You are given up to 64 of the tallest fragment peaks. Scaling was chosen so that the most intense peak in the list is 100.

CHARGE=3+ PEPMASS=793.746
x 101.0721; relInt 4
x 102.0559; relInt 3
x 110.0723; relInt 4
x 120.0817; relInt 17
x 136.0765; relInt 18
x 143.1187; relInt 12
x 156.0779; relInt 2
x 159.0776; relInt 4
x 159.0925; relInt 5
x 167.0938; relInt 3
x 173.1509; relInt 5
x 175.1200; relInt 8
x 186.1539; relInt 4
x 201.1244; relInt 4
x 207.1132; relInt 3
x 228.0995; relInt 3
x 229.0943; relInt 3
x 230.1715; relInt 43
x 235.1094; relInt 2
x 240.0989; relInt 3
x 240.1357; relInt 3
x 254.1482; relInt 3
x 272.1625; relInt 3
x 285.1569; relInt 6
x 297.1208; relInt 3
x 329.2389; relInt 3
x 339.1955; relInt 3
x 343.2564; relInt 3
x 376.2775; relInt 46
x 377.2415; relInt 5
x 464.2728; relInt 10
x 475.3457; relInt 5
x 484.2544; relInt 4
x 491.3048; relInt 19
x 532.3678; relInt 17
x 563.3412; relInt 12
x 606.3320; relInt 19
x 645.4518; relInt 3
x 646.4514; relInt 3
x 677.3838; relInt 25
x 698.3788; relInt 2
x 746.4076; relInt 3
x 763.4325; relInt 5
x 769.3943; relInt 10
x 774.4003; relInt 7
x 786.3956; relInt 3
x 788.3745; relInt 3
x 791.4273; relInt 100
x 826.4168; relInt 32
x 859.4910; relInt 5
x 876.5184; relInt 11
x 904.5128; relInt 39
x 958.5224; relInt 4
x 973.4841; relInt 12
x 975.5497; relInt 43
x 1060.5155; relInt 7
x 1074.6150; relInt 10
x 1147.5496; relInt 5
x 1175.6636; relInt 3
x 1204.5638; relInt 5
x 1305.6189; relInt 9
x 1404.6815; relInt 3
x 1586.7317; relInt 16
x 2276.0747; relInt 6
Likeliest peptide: [+229.1629]-FSVNNIAVTGSSFGYDDK[+229.1629], 0.99
PTMs: a TMT 6/10/11-plex tag on the N-terminus and a TMT 6/10/11-plex tag on K18; Calculated mass: 2378.2160 Da; Share of listed intensity explained: 79%; Organism: Cupriavidus necator; Neutral mass: 2378.216 Da
Fragment annotation:
x 101.0721; relInt 4; assignment unassigned
x 102.0559; relInt 3; assignment unassigned
x 110.0723; relInt 4; assignment unassigned
x 120.0817; relInt 17; assignment immonium F
x 136.0765; relInt 18; assignment immonium Y
x 143.1187; relInt 12; assignment unassigned
x 156.0779; relInt 2; assignment unassigned
x 159.0776; relInt 4; assignment int TG
x 159.0925; relInt 5; assignment unassigned
x 167.0938; relInt 3; assignment unassigned
x 173.1509; relInt 5; assignment unassigned
x 175.1200; relInt 8; assignment unassigned
x 186.1539; relInt 4; assignment unassigned
x 201.1244; relInt 4; assignment int VT
x 207.1132; relInt 3; assignment int SF-CO
x 228.0995; relInt 3; assignment unassigned
x 229.0943; relInt 3; assignment int NN
x 230.1715; relInt 43; assignment intact tag
x 235.1094; relInt 2; assignment int SF
x 240.0989; relInt 3; assignment unassigned
x 240.1357; relInt 3; assignment unassigned
x 254.1482; relInt 3; assignment int AVT-H2O
x 272.1625; relInt 3; assignment int AVT
x 285.1569; relInt 6; assignment unassigned
x 297.1208; relInt 3; assignment unassigned
x 329.2389; relInt 3; assignment unassigned
x 339.1955; relInt 3; assignment unassigned
x 343.2564; relInt 3; assignment unassigned
x 376.2775; relInt 46; assignment y1
x 377.2415; relInt 5; assignment b1
x 464.2728; relInt 10; assignment b2
x 475.3457; relInt 5; assignment unassigned
x 484.2544; relInt 4; assignment unassigned
x 491.3048; relInt 19; assignment y2
x 532.3678; relInt 17; assignment unassigned
x 563.3412; relInt 12; assignment b3
x 606.3320; relInt 19; assignment y3
x 645.4518; relInt 3; assignment unassigned
x 646.4514; relInt 3; assignment unassigned
x 677.3838; relInt 25; assignment b4
x 698.3788; relInt 2; assignment unassigned
x 746.4076; relInt 3; assignment unassigned
x 763.4325; relInt 5; assignment a5
x 769.3943; relInt 10; assignment y4
x 774.4003; relInt 7; assignment b5-NH3
x 786.3956; relInt 3; assignment y13-NH3++
x 788.3745; relInt 3; assignment unassigned
x 791.4273; relInt 100; assignment b5
x 826.4168; relInt 32; assignment y5
x 859.4910; relInt 5; assignment unassigned
x 876.5184; relInt 11; assignment a6
x 904.5128; relInt 39; assignment b6
x 958.5224; relInt 4; assignment b7-NH3
x 973.4841; relInt 12; assignment y6
x 975.5497; relInt 43; assignment b7
x 1060.5155; relInt 7; assignment y7
x 1074.6150; relInt 10; assignment b8
x 1147.5496; relInt 5; assignment y8
x 1175.6636; relInt 3; assignment b9
x 1204.5638; relInt 5; assignment y9
x 1305.6189; relInt 9; assignment y10
x 1404.6815; relInt 3; assignment y11
x 1586.7317; relInt 16; assignment unassigned
x 2276.0747; relInt 6; assignment unassigned

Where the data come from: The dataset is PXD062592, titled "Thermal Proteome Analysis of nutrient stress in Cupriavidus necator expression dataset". Species of origin: Cupriavidus necator H16. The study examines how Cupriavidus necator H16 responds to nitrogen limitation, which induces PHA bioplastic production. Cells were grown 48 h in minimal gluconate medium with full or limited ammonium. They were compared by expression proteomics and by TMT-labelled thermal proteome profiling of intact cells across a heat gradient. Sample conditions: strain: H16; material: cells. The sample was digested using trypsin. Instrument for these spectra: Q Exactive. Peaks come from MaxQuant's processed lists, in which most multiply charged fragments are given as 1+.